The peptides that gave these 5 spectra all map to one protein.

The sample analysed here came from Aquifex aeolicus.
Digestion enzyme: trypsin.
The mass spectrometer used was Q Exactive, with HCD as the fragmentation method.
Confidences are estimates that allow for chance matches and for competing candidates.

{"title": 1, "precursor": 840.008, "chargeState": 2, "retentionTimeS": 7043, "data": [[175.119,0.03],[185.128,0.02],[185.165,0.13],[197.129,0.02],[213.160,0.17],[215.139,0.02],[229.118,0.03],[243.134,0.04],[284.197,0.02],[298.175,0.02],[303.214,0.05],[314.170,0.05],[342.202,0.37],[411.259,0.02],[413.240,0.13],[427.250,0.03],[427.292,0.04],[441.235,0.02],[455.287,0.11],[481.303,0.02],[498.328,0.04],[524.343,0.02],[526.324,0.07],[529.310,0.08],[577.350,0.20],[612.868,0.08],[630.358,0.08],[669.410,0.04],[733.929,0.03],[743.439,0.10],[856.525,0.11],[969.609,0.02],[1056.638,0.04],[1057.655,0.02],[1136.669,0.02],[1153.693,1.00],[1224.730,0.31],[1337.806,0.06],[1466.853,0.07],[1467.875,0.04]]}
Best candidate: LVEIAPSLILTPEKR (confident)
Peak assignments: 1153.693: y_10, 342.202: b_3, 1224.730: y_11, 577.350: y_10^2, 213.160: b_2, 413.240: VEIA internal, 185.165: a_2, 455.287: b_4, 856.525: y_7, 743.439: y_6, 529.310: y_4, 630.358: y_5, 612.868: y_11^2, 526.324: b_5, 1466.853: y_13, 1337.806: y_12, 303.214: y_2, 314.170: EIA internal, 1056.638: y_9, 243.134: EI internal, 427.292: a_4, 498.328: a_5, 669.410: y_12^2, 733.929: y_13^2, 175.119: y_1, 229.118: VE internal, 215.139: LT internal, 969.609: y_8, 1136.669: y_10-NH3, 298.175: PSL internal, 411.259: PSLI internal, 524.343: PSLIL internal, 441.235: LTPE internal, 185.128: IA internal, 197.129: LT-H2O internal

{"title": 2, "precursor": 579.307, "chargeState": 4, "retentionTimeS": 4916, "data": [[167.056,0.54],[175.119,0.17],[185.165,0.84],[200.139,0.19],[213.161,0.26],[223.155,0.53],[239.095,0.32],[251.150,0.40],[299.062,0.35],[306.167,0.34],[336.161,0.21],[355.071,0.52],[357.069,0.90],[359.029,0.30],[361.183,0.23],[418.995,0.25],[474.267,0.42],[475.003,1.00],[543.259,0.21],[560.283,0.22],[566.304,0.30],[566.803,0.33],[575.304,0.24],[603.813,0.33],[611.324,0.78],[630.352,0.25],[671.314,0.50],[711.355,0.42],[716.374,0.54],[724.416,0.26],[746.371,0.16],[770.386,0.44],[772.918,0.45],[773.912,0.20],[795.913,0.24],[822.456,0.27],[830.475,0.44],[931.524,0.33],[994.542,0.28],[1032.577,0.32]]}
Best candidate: HIEYQVLGDKHGNVIHLGER (confident)
Peak assignments: 185.165: VL-CO internal, 611.324: y_5, 716.374: y_13^2, 223.155: a_2, 671.314: b_5, 772.918: y_14^2, 770.386: b_6, 474.267: y_4, 251.150: b_2, 306.167: y_5^2, 566.803: y_10^2 iso1, 566.304: y_10^2, 994.542: y_9, 822.456: y_15^2, 724.416: y_6, 213.161: VL internal, 630.352: y_11^2, 795.913: b_14^2, 361.183: y_3, 543.259: b_4, 336.161: b_5^2, 175.119: y_1, 746.371: b_13^2

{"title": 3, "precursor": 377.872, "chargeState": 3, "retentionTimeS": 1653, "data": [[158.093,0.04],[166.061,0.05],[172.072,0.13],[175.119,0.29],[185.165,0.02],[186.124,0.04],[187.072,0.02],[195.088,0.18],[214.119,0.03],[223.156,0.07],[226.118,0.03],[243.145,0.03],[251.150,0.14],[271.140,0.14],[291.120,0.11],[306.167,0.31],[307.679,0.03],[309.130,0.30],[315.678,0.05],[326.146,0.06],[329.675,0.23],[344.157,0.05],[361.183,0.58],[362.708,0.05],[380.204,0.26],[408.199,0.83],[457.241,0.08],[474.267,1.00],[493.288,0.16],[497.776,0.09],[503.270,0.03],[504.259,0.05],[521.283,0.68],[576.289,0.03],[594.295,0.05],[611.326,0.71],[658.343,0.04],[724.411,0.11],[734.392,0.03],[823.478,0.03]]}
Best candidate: HGNVIHLGER (confident)
Peak assignments: 474.267: y_4, 408.199: b_4, 611.326: y_5, 521.283: b_5, 361.183: y_3, 306.167: y_5^2, 309.130: b_3, 175.119: y_1, 380.204: a_4, 329.675: b_6^2, 195.088: b_2, 493.288: a_5, 271.140: GNV internal, 251.150: IH internal, 172.072: GN internal, 724.411: y_6, 291.120: b_3-H2O, 497.776: y_9^2, 457.241: y_4-NH3, 223.156: IH-CO internal, 594.295: y_5-NH3, 362.708: y_6^2, 344.157: y_3-NH3, 504.259: b_5-NH3, 658.343: b_6, 158.093: y_1-NH3, 186.124: NV-CO internal, 823.478: y_7, 214.119: NV internal, 503.270: b_5-H2O, 187.072: GE internal

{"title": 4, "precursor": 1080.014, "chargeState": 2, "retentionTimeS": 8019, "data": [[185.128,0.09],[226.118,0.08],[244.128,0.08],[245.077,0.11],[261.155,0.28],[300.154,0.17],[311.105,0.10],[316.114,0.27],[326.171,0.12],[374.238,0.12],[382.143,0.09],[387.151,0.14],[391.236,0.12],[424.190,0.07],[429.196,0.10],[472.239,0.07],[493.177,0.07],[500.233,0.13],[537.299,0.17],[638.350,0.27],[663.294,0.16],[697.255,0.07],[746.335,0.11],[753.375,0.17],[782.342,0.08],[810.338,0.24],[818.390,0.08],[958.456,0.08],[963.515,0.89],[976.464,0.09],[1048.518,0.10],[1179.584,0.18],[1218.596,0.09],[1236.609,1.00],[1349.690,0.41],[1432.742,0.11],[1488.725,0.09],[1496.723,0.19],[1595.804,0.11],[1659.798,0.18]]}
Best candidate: LADEAYM[Oxidation]IGTDPLDTYLNK (confident)
Peak assignments: 1236.609: y_11, 963.515: y_8, 1349.690: y_12, 261.155: y_2, 638.350: y_5, 316.114: ADE internal, 810.338: b_7, 1496.723: y_13, 1659.798: y_14, 1179.584: y_10, 537.299: y_4, 300.154: b_3, 753.375: y_6, 663.294: b_6, 387.151: ADEA internal, 500.233: b_5, 326.171: DPL internal, 374.238: y_3, 746.335: b_7-CH4SO, 245.077: DE internal, 311.105: YM[Oxidation] internal, 429.196: b_4, 185.128: b_2, 1218.596: y_11-H2O, 382.143: AYM[Oxidation] internal, 244.128: y_2-NH3, 472.239: a_5, 424.190: YM[Oxidation]I internal

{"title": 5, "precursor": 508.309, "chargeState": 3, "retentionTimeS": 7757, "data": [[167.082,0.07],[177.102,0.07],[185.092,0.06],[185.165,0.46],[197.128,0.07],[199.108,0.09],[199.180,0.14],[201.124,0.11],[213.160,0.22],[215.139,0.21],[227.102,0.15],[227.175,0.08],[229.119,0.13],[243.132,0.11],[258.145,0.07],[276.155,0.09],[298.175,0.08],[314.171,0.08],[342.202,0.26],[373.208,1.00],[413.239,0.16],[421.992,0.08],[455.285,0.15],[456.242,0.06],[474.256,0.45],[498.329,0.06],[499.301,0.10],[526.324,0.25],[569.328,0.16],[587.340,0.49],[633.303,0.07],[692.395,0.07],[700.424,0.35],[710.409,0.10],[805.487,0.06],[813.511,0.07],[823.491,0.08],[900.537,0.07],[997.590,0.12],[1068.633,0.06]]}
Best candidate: LVEIAPSLILTPEK (confident)
Peak assignments: 373.208: y_3, 587.340: y_5, 185.165: a_2, 474.256: y_4, 700.424: y_6, 342.202: b_3, 526.324: b_5, 213.160: b_2, 215.139: LT internal, 569.328: y_5-H2O, 413.239: VEIA internal, 455.285: b_4, 227.102: PE internal, 199.180: LI-CO internal, 229.119: y_4-NH3^2, 997.590: y_9, 243.132: EI internal, 201.124: SL internal, 710.409: b_7, 499.301: y_9^2, 276.155: y_2, 199.108: TP internal, 314.171: EIA internal, 227.175: LI internal, 298.175: PSL internal, 823.491: b_8, 813.511: y_7, 167.082: PS-H2O internal, 197.128: LT-H2O internal, 900.537: y_8, 692.395: b_7-H2O, 258.145: y_2-H2O, 185.092: PS internal, 456.242: y_4-H2O, 1068.633: y_10, 805.487: b_8-H2O, 498.329: a_5

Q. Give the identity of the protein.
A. Pyruvate carboxylase n-terminal domain (pycB, O67483).

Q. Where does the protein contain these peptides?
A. LADEAYMIGTDPLDTYLNK (44-62), HIEYQVLGDKHGNVIHLGER (207-226), HGNVIHLGER (217-226), LVEIAPSLILTPEK (237-250), LVEIAPSLILTPEKR (237-251).

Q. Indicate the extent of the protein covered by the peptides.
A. 54 of 472 residues (11%).